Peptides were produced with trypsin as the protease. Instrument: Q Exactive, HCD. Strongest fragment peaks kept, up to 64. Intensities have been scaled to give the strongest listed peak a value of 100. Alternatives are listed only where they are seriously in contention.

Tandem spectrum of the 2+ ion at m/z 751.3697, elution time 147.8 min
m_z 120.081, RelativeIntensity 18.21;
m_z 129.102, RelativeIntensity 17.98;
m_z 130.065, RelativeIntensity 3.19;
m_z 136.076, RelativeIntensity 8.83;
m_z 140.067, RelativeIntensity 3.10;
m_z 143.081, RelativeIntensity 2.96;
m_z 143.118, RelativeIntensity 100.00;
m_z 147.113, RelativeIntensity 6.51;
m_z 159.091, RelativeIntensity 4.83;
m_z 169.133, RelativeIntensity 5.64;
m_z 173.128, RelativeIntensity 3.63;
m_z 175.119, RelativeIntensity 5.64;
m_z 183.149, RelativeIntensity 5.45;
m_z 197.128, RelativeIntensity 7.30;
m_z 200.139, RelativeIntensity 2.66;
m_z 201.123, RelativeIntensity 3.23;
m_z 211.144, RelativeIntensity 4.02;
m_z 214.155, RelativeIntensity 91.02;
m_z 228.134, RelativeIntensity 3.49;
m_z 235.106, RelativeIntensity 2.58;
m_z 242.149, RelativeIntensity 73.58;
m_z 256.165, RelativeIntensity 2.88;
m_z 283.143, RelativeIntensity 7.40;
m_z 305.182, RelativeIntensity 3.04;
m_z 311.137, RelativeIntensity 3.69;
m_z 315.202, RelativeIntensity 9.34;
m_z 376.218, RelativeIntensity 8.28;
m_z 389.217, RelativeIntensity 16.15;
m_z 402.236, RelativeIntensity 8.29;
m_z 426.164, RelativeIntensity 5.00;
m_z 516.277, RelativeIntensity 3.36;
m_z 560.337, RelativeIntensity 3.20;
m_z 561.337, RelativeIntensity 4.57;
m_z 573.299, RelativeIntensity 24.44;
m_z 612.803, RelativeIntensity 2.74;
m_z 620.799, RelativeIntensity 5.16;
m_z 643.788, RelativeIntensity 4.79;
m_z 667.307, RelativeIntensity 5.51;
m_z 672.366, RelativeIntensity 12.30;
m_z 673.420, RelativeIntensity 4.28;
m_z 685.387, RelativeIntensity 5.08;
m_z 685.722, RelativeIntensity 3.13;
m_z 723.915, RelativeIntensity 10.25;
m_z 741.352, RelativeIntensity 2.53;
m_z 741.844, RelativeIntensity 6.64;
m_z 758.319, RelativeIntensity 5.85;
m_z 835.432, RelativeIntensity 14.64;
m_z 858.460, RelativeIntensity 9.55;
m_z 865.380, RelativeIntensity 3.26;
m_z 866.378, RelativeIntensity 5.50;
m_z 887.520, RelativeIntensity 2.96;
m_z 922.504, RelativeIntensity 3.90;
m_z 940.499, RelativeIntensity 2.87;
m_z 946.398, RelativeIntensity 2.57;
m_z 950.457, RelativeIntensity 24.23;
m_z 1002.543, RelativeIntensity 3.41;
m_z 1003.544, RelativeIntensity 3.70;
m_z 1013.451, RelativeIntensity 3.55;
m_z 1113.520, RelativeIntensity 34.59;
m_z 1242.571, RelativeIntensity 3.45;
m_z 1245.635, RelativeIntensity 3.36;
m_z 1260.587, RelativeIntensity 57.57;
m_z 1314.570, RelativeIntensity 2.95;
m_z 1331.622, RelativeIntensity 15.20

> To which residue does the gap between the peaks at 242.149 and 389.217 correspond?
The observed gap, 147.068, agrees with the residue mass of phenylalanine (F), 147.068.

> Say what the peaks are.
y1 at 147.113, y3 at 315.202, y4 at 402.236, y5 at 516.277, y6 at 573.299, y7 at 672.366, y8 at 835.432, y9 at 950.457, y10 at 1113.520, y11 at 1260.587, y12 at 1331.622, b2 at 242.149, b3 at 389.217, b5 at 667.307, y1-H2O at 129.102, y2-H2O at 200.139, y2-NH3 at 201.123, y11-H2O at 1242.571, a1 at 143.118, a2 at 214.155, internal FY-CO at 283.143, internal FY at 311.137, internal FYD at 426.164, imm(F) at 120.081, imm(Y) at 136.076

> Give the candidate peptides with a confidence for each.
[Carbamidomethyl]-LAFYDYVGNSPAK (85%)

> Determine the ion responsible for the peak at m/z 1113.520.
The m/z 1113.520 peak is y10, meaning the last 10 residues (YDYVGNSPAK), charge 1+.